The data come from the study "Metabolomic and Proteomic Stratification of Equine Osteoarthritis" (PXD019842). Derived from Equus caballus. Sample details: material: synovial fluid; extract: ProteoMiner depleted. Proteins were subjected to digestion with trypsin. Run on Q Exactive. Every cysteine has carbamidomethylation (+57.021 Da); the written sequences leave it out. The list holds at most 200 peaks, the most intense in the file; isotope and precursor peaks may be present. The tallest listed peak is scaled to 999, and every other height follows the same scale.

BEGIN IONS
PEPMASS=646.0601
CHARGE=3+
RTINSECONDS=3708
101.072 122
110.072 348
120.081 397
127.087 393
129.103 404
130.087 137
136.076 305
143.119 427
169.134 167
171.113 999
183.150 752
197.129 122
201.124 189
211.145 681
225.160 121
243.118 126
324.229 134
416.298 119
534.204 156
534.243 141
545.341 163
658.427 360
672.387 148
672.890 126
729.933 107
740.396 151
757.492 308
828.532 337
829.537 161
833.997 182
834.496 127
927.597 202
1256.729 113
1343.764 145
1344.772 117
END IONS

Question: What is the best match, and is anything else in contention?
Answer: VAVPLLSSGGQVAVLELRK (very high)

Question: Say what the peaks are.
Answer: [(416.298, "y(3) +LRK"), (545.341, "y(4) +E"), (658.427, "y(5) +L"), (757.492, "y(6) +V"), (828.532, "y(7) +A"), (927.597, "y(8) +V"), (1256.729, "y(12)"), (1343.764, "y(13) +S"), (672.387, "y(13) 2+"), (833.997, "y(16) 2+ +PLL"), (171.113, "b(2) +VA"), (129.103, "y(1)-H2O"), (130.087, "y(1)-NH3"), (143.119, "a(2)"), (169.134, "internal VP-CO"), (183.150, "internal PL-CO"), (197.129, "internal VP"), (201.124, "internal LS"), (211.145, "internal PL"), (324.229, "internal PLL"), (101.072, "imm(Q)"), (672.890, "y(13) 2+ 13C"), (829.537, "y(7) 13C"), (834.496, "y(16) 2+ 13C"), (1344.772, "y(13) 13C")]

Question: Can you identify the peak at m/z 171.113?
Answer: The ion at m/z 171.113 is b(2), corresponding to the first 2 residues (VA), charge 1+.